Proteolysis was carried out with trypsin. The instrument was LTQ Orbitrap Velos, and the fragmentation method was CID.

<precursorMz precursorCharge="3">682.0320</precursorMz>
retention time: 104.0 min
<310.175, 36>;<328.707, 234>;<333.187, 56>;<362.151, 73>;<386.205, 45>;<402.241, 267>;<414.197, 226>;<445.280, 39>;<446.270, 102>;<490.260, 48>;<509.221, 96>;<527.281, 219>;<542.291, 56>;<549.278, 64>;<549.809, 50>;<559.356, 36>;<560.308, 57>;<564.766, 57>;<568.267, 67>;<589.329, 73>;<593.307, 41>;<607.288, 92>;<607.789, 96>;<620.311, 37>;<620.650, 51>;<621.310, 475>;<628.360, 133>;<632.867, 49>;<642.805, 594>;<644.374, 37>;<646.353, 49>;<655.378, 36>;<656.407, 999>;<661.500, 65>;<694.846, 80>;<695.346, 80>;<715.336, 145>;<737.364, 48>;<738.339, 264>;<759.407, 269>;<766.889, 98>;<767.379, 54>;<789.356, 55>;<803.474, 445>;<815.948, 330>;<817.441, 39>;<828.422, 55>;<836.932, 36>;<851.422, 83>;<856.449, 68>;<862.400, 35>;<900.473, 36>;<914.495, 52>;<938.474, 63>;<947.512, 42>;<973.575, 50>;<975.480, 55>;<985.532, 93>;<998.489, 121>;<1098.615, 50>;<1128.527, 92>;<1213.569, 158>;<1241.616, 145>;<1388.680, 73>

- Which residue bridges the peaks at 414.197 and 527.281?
  Subtraction gives 113.084, which matches the residue mass of leucine or isoleucine (L/I) (113.084).

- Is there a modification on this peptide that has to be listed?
  No, none.

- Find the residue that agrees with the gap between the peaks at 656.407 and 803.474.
  The gap amounts to 147.067; the matching residue is phenylalanine (F) at residue mass 147.068.

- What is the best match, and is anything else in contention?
  1. GGEAVLFDPGGAGLFPILSAR, 0.99

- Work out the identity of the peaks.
  - 328.707: y6++
- 333.187: y3
- 386.205: a5
- 402.241: y7++
- 414.197: b5
- 446.270: y4
- 527.281: b6
- 559.356: y5
- 628.360: y13++
- 656.407: y6
- 759.407: y15++
- 803.474: y7
- 815.948: y16++
- 973.575: y9
- 1128.527: b13
- 1241.616: b14
- 1388.680: b15